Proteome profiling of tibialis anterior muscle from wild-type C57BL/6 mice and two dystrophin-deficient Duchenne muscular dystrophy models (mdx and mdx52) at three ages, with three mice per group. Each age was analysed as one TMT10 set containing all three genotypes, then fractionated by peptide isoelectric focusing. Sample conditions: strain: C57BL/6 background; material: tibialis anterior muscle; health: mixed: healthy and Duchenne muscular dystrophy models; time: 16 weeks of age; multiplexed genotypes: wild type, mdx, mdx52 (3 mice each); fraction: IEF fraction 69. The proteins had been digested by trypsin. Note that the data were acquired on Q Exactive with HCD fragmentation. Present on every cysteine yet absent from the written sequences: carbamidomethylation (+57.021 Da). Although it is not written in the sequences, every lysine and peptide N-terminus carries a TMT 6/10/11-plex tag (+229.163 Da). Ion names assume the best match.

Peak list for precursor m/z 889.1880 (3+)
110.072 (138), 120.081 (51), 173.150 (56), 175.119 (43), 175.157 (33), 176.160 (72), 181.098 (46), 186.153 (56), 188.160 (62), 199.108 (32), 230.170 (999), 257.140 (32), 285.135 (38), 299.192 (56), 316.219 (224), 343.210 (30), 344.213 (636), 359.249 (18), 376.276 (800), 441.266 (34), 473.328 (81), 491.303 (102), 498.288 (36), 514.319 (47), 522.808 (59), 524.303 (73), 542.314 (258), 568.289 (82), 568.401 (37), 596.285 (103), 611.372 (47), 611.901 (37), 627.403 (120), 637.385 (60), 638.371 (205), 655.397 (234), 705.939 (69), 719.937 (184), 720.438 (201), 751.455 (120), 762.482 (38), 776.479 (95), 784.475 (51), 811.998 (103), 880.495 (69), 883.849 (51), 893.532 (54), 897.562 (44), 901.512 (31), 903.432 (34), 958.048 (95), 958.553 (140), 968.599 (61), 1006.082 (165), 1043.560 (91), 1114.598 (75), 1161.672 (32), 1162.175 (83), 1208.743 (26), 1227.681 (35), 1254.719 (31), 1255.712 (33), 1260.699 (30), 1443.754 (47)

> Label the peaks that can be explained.
y1 = 376.276, y2 = 491.303, y3 = 638.371, y4 = 751.455, y5 = 880.495, y6 = 1043.560, y7 = 1114.598, y8 = 1227.681, y10 = 1443.754, y13 2+ = 1006.082, y16 2+ = 1161.672, b1 = 344.213, b2 = 441.266, b3 = 542.314, b4 = 655.397, b7 2+ = 611.901, b9 2+ = 719.937, b10 2+ = 776.479, b11 2+ = 811.998, b12 2+ = 893.532, b13 2+ = 958.048, y1-NH3 = 359.249, b3-H2O = 524.303, b4-H2O = 637.385, a1 = 316.219, a3 = 514.319, a4 = 627.403, int(PT-H2O) = 181.098, int(PT) = 199.108, int(PLK) = 568.401, int(PLKSE) = 784.475, int(PLKSEL) = 897.562, imm. F = 120.081, tag ion = 230.170, b9 2+ 13C = 720.438, b13 2+ 13C = 958.553, y16 2+ 13C = 1162.175

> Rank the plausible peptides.
NPTIPLKSELAYEIFDK - 0.99

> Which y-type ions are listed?
y1, y2, y3, y4, y5, y6, y7, y8, y10, y13 and y16.

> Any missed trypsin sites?
The chain stayed uncut after K7, which makes 1.

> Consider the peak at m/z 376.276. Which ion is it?
m/z 376.276 is assigned as y1, that is, the last residue (K), charge 1+.